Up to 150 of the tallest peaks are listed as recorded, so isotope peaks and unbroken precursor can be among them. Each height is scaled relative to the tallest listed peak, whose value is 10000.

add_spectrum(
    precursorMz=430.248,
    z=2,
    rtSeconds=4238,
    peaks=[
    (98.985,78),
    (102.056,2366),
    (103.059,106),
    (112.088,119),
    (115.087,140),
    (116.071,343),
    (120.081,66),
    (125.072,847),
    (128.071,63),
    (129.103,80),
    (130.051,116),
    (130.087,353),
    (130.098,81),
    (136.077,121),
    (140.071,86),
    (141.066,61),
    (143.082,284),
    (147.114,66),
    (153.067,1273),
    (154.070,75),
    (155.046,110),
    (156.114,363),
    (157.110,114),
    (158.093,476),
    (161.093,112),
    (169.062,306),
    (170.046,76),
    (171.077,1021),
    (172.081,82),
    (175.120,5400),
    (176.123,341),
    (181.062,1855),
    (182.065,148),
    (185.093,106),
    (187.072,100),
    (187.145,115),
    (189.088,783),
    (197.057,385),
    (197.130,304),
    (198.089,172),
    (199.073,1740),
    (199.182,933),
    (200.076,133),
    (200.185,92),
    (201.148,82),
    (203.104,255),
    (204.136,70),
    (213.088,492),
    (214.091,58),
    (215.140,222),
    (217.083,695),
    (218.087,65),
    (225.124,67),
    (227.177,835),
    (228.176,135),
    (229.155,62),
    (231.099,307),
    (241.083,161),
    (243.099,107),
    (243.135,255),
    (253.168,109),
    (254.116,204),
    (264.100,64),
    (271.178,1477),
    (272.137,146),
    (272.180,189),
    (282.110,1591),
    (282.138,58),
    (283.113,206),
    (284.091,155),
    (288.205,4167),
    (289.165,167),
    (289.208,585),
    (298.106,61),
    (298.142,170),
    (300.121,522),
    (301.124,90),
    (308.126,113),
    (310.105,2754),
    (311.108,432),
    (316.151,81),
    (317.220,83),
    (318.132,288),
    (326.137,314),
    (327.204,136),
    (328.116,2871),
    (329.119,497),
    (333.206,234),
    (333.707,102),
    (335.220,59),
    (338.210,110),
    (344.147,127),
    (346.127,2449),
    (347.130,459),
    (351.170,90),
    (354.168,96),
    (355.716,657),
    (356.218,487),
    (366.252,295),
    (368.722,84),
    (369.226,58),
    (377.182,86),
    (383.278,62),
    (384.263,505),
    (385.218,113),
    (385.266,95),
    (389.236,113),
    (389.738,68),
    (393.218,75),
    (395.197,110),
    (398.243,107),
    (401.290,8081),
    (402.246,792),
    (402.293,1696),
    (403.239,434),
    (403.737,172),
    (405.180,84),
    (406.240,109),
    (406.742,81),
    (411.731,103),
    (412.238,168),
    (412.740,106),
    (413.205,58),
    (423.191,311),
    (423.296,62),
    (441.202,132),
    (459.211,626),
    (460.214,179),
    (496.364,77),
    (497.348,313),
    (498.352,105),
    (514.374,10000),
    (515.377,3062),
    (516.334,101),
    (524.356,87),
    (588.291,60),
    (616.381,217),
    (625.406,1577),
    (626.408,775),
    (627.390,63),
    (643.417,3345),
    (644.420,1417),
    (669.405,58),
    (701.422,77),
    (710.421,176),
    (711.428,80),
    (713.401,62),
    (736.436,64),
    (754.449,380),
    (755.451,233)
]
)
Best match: TDT[+27.9949]LLLR (prob. 90%)
Molecular formula: C37H66N10O13
Calculated monoisotopic mass: 858.4811 Da
Intensity explained: 68%
Backbone bonds with an ion: 5 of 6
Neutral mass: 858.481 Da
Residues the ladder does not order: T1-D2
Fragment annotation: 175.120 = y(1), 288.205 = y(2), 401.290 = y(3), 514.374 = y(4), 643.417 = y(5), 217.083 = b(2), 346.127 = b(3), 459.211 = b(4), 157.110 = y(1)-H2O, 158.093 = y(1)-NH3, 271.178 = y(2)-NH3, 383.278 = y(3)-H2O, 384.263 = y(3)-NH3, 496.364 = y(4)-H2O, 497.348 = y(4)-NH3, 625.406 = y(5)-H2O, 199.073 = b(2)-H2O, 328.116 = b(3)-H2O, 441.202 = b(4)-H2O, 189.088 = a(2), 318.132 = a(3), 199.182 = LL-CO internal, 215.140 = T[+27.9949]L-CO internal, 225.124 = T[+27.9949]L-H2O internal, 227.177 = LL internal, 243.135 = T[+27.9949]L internal, 338.210 = T[+27.9949]LL-H2O internal, 356.218 = T[+27.9949]LL internal, 112.088 = imm R-NH3, 176.123 = y(1) isotope, 200.076 = b(2)-H2O isotope, 200.185 = LL-CO internal isotope, 218.087 = b(2) isotope, 272.180 = y(2)-NH3 isotope, 289.208 = y(2) isotope, 329.119 = b(3)-H2O isotope, 347.130 = b(3) isotope, 385.266 = y(3)-NH3 isotope, 402.293 = y(3) isotope, 460.214 = b(4) isotope, 498.352 = y(4)-NH3 isotope, 515.377 = y(4) isotope, 626.408 = y(5)-H2O isotope, 644.420 = y(5) isotope

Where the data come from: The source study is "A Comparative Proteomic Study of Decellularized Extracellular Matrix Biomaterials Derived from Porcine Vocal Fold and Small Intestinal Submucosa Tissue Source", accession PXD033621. The sample material stems from Sus scrofa. Vocal fold dECM made by NaCl lysis, nuclease and isopropanol washes, then cryomilling. Lysates run as a single stacking gel band, reduced with DTT, alkylated with iodoacetic acid, trypsin digested. Nano-LC C18 3 h gradient, Orbitrap Fusion, HCD top speed. Conditions of this sample: material: vocal fold; treatment: decellularized. The enzyme used for digestion was trypsin. Acquisition instrument: Orbitrap Fusion.